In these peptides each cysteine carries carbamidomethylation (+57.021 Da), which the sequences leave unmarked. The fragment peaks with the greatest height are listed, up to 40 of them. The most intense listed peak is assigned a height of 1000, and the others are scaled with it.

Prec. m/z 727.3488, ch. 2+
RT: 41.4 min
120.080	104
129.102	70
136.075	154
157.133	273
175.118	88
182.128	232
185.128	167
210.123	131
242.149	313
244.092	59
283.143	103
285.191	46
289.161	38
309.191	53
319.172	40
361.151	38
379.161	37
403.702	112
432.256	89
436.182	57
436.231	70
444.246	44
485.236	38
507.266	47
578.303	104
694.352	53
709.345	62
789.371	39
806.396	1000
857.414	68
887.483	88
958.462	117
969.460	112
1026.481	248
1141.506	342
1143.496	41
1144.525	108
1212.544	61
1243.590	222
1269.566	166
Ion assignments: 175.118 y1, 319.172 y3, 432.256 y4, 694.352 y6, 857.414 y7, 958.462 y8, 1144.525 y10, 1243.590 y11, 120.080 imm(F), 136.075 imm(Y)
Likeliest peptide: [Gln->pyro-Glu]-QVVGETYFDLSGR
Reliability: near certain
Modifications: cyclisation to pyroglutamate on the N-terminus
Elemental formula: C65H96N16O22
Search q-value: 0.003
Observed mass: 1452.683 Da
Residues whose order the peaks leave open: Q1-V2, G4-E5, F8-D9, S11-G12

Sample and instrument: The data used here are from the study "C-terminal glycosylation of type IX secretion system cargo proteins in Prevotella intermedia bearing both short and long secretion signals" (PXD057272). The sample material stems from Prevotella intermedia ATCC 25611 = DSM 20706. Sample details: strain: ATCC 25611; medium: brain-heart infusion and tryptic soy broth with hemin, vitamin K and cysteine; time: 24 h growth. Cleavage enzyme: trypsin. The spectra were recorded on Orbitrap Fusion Lumos.